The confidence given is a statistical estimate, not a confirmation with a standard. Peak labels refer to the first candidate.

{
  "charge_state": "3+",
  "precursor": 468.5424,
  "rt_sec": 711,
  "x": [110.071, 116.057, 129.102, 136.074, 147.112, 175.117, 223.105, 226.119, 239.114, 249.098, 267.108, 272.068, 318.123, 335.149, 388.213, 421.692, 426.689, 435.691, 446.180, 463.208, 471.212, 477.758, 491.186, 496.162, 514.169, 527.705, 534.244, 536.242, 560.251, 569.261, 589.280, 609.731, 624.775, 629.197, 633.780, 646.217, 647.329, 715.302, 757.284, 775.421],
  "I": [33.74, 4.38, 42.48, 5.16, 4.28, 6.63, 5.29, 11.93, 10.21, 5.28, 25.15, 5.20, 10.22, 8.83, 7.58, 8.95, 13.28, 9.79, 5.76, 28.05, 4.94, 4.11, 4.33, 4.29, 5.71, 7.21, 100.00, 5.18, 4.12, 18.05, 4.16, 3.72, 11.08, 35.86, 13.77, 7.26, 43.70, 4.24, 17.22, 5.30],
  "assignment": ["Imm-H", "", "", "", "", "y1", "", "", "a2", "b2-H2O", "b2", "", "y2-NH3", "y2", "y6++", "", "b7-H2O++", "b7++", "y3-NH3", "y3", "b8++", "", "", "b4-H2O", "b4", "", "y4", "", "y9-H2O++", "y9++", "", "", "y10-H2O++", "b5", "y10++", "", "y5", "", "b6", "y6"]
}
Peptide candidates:
* HEC[Carbamidomethyl]SDKLAQC[Carbamidomethyl]R, 99%
PTMs: carbamidomethylation on C3 and carbamidomethylation on C10 | Bond coverage: 9 of 10 | Precursor neutral mass: 1402.605 Da | Stretches of unproven order: C3-S4

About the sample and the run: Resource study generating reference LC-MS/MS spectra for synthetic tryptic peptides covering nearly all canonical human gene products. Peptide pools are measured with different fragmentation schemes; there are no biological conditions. Experimental condition: run type: standard. Fragmentation | HCD. Origin: chemical peptide synthesis.